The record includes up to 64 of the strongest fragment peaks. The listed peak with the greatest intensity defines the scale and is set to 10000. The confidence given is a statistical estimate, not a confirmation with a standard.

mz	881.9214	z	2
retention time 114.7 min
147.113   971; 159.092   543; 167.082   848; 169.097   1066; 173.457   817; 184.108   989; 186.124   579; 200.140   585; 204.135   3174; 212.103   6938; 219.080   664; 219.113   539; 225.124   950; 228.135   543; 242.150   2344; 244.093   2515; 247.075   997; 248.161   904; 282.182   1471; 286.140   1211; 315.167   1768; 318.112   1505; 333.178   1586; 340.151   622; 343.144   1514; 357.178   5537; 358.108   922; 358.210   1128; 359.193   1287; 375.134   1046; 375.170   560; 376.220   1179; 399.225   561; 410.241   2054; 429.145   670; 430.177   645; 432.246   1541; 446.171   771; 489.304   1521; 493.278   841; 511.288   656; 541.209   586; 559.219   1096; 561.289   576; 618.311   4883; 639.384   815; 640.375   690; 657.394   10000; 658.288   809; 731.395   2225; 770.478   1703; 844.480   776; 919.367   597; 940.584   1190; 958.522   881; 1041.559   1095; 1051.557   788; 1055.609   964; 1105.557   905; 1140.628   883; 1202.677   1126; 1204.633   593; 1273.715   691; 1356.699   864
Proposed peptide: PNMSEVM[Oxidation]NLIGEVEGK (secure, 99%)
Mass error: +0.3 ppm
Intensity explained: 43%
Backbone bonds with an ion: 14 of 15
Precursor neutral mass: 1761.828 Da
Stretches of unproven order: P1-N2
Matched peaks: 147.11 y1; 204.14 y2; 333.18 y3; 432.25 y4; 561.29 y5; 618.31 y6; 731.40 y7; 844.48 y8; 958.52 y9; 1105.56 y10; 1204.63 y11; 212.10 b2; 343.14 b3; 430.18 b4; 559.22 b5; 658.29 b6; 919.37 b8; 186.12 y2-H2O; 315.17 y3-H2O; 1041.56 y10-CH4SO; 1140.63 y11-CH4SO; 1356.70 y13-CH4SO; 541.21 b5-H2O; 184.11 a2; 286.14 internal GEV; 375.17 internal M[Oxidation]NL; 399.23 internal IGEV

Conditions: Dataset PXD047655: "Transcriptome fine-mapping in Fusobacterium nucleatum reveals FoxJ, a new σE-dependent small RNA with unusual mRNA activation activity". The material is from Fusobacterium nucleatum subsp. nucleatum ATCC 23726. Sample conditions: strain: ATCC 23726; material: cells; genome: NZ_CP028109.1. Protein digestion was performed with trypsin. MS instrument: Orbitrap Fusion | fragmentation: HCD.